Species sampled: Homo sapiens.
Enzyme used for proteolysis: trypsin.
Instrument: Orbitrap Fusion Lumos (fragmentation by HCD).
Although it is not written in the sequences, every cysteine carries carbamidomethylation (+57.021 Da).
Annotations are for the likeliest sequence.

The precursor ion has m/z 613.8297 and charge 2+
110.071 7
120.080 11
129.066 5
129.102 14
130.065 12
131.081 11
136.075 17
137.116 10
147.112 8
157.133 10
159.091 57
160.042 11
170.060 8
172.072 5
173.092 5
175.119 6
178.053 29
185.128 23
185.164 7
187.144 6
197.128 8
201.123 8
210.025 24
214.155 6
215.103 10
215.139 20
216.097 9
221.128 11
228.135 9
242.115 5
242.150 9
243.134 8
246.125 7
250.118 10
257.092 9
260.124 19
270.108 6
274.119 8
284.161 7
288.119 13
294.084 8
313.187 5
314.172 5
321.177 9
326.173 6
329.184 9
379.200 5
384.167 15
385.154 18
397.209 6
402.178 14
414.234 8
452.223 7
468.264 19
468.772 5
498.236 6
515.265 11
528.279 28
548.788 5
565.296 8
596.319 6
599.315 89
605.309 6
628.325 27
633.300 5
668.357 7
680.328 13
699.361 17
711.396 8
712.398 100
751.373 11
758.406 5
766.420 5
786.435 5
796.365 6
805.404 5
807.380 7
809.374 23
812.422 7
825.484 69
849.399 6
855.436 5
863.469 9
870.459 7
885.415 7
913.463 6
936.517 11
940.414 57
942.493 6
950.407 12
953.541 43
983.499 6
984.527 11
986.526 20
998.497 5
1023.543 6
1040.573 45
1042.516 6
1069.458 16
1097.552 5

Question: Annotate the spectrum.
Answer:
185.128  y1+
414.234  y4+
528.279  y5+
599.315  y6+
712.398  y7+
825.484  y8+
953.541  y9+
1040.573  y10+
274.119  b2+
402.178  b3+
515.265  b4+
397.209  y4-NH3+
936.517  y9-NH3+
468.264  y9-H2O++
1023.543  y10-NH3+
384.167  b3-H2O+
385.154  b3-NH3+
498.236  b4-NH3+
246.125  a2+
214.155  int(QL-CO)
216.097  int(SQ)
242.150  int(QL)
329.184  int(SQL)
159.091  imm. W

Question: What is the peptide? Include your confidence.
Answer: WSQLLANSAAR[+10.0083] [firm]

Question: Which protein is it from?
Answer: Spectrin alpha chain, non-erythrocytic 1 (SPTAN1, Q13813), residues 2065 to 2075.

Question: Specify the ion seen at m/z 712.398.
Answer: The peak at m/z 712.398 belongs to y7+, i.e. the last 7 residues (LANSAAR), charge 1+.